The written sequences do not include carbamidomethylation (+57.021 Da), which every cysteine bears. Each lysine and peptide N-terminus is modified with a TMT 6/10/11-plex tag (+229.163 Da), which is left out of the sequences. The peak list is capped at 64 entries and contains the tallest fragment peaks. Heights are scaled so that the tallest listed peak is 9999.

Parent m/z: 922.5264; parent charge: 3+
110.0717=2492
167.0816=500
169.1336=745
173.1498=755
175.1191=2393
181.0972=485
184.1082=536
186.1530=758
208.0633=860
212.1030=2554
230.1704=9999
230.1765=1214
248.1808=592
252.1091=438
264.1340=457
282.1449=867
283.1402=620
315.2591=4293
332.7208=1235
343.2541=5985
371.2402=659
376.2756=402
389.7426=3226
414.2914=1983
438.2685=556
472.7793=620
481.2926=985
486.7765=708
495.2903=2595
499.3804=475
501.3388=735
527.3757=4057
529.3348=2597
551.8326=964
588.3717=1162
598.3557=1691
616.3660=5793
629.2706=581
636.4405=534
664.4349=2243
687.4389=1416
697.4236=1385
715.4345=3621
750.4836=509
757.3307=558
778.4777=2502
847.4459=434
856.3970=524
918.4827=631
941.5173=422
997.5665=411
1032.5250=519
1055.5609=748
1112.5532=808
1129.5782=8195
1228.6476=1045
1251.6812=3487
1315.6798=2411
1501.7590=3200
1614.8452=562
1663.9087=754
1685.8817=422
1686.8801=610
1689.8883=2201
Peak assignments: y1 = 175.12; y3 = 371.24; y8 = 941.52; y9 = 1055.56; y11 = 1251.68; y15 = 1663.91; b1 = 343.25; b2 = 414.29; b3 = 527.38; b4 = 664.43; b4++ = 332.72; b5 = 778.48; b5++ = 389.74; b6++ = 438.27; b7++ = 495.29; b8++ = 551.83; b7-NH3++ = 486.78; a1 = 315.26; a3 = 499.38; a4 = 636.44; a5 = 750.48; immonium H = 110.07; tag ion = 230.17
Best candidate: LAIHNPNLPTTLPVNSQNIQPVR
How sure: high, 99%
Alternative assignments: none in contention
Formula: C120[13C]4H206N35[15N]O35 | Theoretical neutral mass: 2764.5551 Da | Bonds covered: 13 of 22 | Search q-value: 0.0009 | Protein match: Krueppel-like factor 5 (KLF5, Q13887) | Protein positions: 336-358 | Precursor neutral mass: 2764.557 Da

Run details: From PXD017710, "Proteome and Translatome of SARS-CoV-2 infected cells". The sample was obtained from Homo sapiens. Sample conditions: run type: fraction series; material: cells; fraction: 8. Proteins were cut into peptides with trypsin. MS/MS on Q Exactive HF, fragmentation by HCD.